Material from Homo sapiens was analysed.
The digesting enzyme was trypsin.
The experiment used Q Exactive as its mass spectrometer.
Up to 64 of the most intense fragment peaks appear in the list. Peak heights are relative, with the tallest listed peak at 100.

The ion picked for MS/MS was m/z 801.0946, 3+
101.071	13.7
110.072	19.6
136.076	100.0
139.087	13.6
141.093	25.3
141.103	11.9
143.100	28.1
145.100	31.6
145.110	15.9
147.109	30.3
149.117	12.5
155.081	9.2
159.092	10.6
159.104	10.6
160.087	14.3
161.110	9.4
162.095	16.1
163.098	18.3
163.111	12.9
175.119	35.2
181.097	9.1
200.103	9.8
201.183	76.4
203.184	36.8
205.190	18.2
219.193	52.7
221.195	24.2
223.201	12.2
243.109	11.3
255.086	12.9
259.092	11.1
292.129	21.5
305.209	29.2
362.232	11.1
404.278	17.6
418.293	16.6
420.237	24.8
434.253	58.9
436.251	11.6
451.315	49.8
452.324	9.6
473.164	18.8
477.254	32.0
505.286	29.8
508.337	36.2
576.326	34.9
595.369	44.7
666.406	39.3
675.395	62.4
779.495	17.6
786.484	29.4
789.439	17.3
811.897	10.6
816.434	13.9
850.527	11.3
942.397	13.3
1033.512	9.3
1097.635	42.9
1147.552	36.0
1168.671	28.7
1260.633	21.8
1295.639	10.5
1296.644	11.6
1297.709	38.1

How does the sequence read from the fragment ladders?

Precursor m/z 801.0946 at 3+ works out to 2400.262 Da neutral mass.

y series, read from the C-terminus, starting from water plus a proton (19.018):
y1 451.315: +432.297 = K(+304.21)
y2 508.337: +57.022 = G
y3 595.369: +87.032 = S
y4 666.406: +71.037 = A
y5 779.495: +113.089 = L/I
y6 850.527: +71.032 = A
Step from the final y ion to the whole peptide (MH+): 1550.74 = a gap (residues unknown)

b ions read from the N-terminal end; the starting point is a proton (1.007):
b1 362.232: +361.225 = G with the terminal +304.21
b2 477.254: +115.022 = D
b3 576.326: +99.072 = V
b4 675.395: +99.069 = V
b5 789.439: +114.044 = N
b 1147.552: +358.113 = a gap (residues unknown)
b 1260.633: +113.081 = L/I

b 1260.633 plus y 850.527 differs from the neutral mass plus two protons by 291.12 = a gap, perhaps Q + Y

So far the sequence reads (itraq8)-GDVVN(358.113 Da)L(291.12 Da)ALASGK(itraq8), with masses in place of the unread parts. Mass does not tell L from I, so L stands for either.

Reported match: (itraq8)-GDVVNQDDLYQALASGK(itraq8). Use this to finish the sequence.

Gap 358.113 -> QDD (358.112)
Gap 291.12 -> YQ (291.122)
The whole peptide comes to 2400.275 Da, against 2400.262 measured.

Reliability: 0.99
Peaks accounted for: y(1) 451.315, y(2) 508.337, y(3) 595.369, y(4) 666.406, y(5) 779.495, y(6) 850.527, b(1) 362.232, b(2) 477.254, b(3) 576.326, b(4) 675.395, b(5) 789.439, b(8) 1147.552, b(9) 1260.633, internal NQDD 473.164, immonium Q 101.071, immonium Y 136.076, cleaved tag 305.209